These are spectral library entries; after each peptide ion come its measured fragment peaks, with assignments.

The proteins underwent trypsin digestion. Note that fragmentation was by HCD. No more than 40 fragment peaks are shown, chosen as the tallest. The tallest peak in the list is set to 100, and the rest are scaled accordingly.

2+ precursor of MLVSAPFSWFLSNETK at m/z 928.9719
172.116 12
217.137 84 a2+
228.135 16
229.505 10
245.133 100 b2+
255.731 9
268.933 11
272.106 13
344.202 13 b3+
385.195 20
403.201 17
535.222 12
578.280 27 y5+
691.356 13 y6+
838.435 10 y7+
1024.491 11 y8+
1025.486 15
1040.469 12
1111.521 20 y9+
1112.553 15
1228.531 11
1258.591 17 y10+
1339.637 13
1355.679 71 y11+
1356.666 68
1513.717 25 y13+
1555.510 12
1613.804 12
Reliability: 99%

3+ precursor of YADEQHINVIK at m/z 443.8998
147.045 24
147.113 100 y1+
159.077 13 internal-AD-CO
159.113 20
187.072 14 internal-AD
187.108 15
207.113 82 a2+
214.119 13 internal-NV
217.083 14
235.109 18 b2+
244.166 19
260.198 32 y2+
266.161 18
283.144 34
365.681 17
394.190 20
417.254 12
417.749 12 y7-NH3++
418.260 18
464.267 13 internal-HINV
473.309 16 y4+
481.775 12 y8-H2O++
509.320 12
511.295 25
548.292 27 y9++
575.299 14 y10-NH3++
581.235 17
583.815 33 y10++
586.394 19 y5+
592.827 12
593.307 14
623.279 17
694.319 13
723.448 31 y6+
736.449 14
737.321 25
808.358 26
836.392 22
846.429 15
907.433 26
Reliability: 99%

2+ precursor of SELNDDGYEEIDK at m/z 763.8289
189.087 57 a2+
217.082 100 b2+
226.120 12
228.134 22 internal-LN
252.113 13
261.157 22
262.140 29 y2+
317.374 12
374.482 13
390.166 42
504.264 21 y4+
633.304 21 y5+
665.590 13
853.390 36 y7+
968.430 39 y8+
1083.454 49 y9+
1197.503 58 y10+
1198.488 25
1310.592 17 y11+
Reliability: 99%